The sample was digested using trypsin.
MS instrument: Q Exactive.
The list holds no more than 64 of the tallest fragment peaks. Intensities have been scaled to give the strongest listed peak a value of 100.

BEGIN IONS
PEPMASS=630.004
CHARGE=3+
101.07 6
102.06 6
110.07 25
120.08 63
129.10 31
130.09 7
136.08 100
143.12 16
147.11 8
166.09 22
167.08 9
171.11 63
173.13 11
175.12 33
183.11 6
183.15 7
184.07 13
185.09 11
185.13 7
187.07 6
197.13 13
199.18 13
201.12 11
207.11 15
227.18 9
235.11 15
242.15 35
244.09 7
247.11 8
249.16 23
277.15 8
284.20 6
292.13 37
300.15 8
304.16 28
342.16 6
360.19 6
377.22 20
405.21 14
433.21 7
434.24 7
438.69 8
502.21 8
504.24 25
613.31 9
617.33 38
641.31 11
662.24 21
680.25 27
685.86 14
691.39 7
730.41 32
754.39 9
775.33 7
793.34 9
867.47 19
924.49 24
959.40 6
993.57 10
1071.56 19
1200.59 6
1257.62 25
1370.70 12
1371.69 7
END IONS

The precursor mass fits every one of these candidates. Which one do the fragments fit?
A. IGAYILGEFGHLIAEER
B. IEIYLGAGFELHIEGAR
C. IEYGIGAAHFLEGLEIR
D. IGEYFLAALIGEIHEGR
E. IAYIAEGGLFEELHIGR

A. The number of matched b and y ions is 16 for A, 3 for B, 1 for C, 3 for D and 2 for E.

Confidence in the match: 0.99
Peak labels:
- 175.12: y1
- 304.16: y2
- 433.21: y3
- 504.24: y4
- 617.33: y5
- 730.41: y6
- 867.47: y7
- 434.24: y7²⁺
- 924.49: y8
- 1071.56: y9
- 1257.62: y11
- 1370.70: y12
- 685.86: y12²⁺
- 171.11: b2
- 242.15: b3
- 405.21: b4
- 143.12: a2
- 377.22: a4
- 185.13: internal-IA
- 187.07: internal-GE
- 199.18: internal-IL-CO
- 207.11: internal-AY-CO
- 227.18: internal-IL
- 235.11: internal-AY
- 249.16: internal-YI-CO
- 277.15: internal-YI
- 284.20: internal-ILG
- 292.13: internal-GAY
- 300.15: internal-LGE
- 342.16: internal-FGH
- 102.06: imm. E
- 110.07: imm. H
- 120.08: imm. F
- 136.08: imm. Y